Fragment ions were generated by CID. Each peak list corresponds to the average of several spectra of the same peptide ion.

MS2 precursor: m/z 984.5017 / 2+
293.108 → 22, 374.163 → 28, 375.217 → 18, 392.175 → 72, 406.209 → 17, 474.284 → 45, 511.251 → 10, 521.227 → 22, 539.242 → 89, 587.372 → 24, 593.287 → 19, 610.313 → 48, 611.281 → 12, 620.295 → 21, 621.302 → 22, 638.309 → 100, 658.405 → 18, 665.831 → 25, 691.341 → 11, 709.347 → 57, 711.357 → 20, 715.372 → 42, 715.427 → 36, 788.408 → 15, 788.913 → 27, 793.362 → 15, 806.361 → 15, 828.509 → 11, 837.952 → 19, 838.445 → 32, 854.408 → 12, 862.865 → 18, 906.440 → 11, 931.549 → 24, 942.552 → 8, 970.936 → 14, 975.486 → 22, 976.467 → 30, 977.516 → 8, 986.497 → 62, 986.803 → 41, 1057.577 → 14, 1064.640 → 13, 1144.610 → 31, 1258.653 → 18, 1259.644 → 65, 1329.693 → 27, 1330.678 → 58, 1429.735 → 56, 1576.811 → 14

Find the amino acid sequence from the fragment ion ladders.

The precursor sits at m/z 984.5017 with charge 2+, so the neutral mass is 1966.989 Da.

y-ion ladder, read starting at the C-terminus, from H2O plus a proton (19.018):
y(n) 375.217: +356.199 = a stretch that the mass alone does not identify
y(n) 474.284: +99.067 = V
y(n) 587.372: +113.088 = L/I
y(n) 658.405: +71.033 = A
y(n) 715.427: +57.022 = G
y(n) 828.509: +113.082 = L/I
y(n) 942.552: +114.043 = N
y(n) 1057.577: +115.025 = D
y(n) 1144.610: +87.033 = S
y(n) 1259.644: +115.034 = possibly D
y(n) 1330.678: +71.034 = A
y(n) 1429.735: +99.057 = V
y(n) 1576.811: +147.076 = F
Between the last y ion and the whole peptide (MH+): 391.19 = a stretch that the mass alone does not identify

b-ion ladder, read starting at the N-terminus, from a single proton (1.007):
b2 293.108: +292.101 = a gap consistent with E + Y
b3 392.175: +99.067 = V
b4 539.242: +147.067 = F
b5 638.309: +99.067 = V
b6 709.347: +71.038 = A

Result: [292.101]VFVA[115.034]SDNLGALV[356.199], incomplete where a mass is shown. L is written for L/I.

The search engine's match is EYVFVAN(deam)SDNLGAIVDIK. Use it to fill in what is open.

- EY: calculated 292.106, observed 292.101
- N(deam): calculated 115.027, observed 115.034
- DIK: calculated 356.206, observed 356.199
The peptide's calculated mass is 1966.989 Da.

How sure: firm
Peak annotations: [(293.108, "b2"), (374.163, "b3-H2O"), (375.217, "y3"), (392.175, "b3"), (474.284, "y4"), (511.251, "a4"), (521.227, "b4-H2O"), (539.242, "b4"), (587.372, "y5"), (610.313, "a5"), (620.295, "b5-H2O"), (621.302, "y12-H2O++"), (638.309, "b5"), (658.405, "y6"), (665.831, "y13++"), (691.341, "b6-H2O"), (709.347, "b6"), (715.372, "y14++"), (715.427, "y7"), (788.913, "y15++"), (806.361, "b7-H2O"), (828.509, "y8"), (838.445, "y16++"), (942.552, "y9"), (975.486, "prec-H2O++"), (1057.577, "y10"), (1144.610, "y11"), (1259.644, "y12"), (1330.678, "y13"), (1429.735, "y14"), (1576.811, "y15")]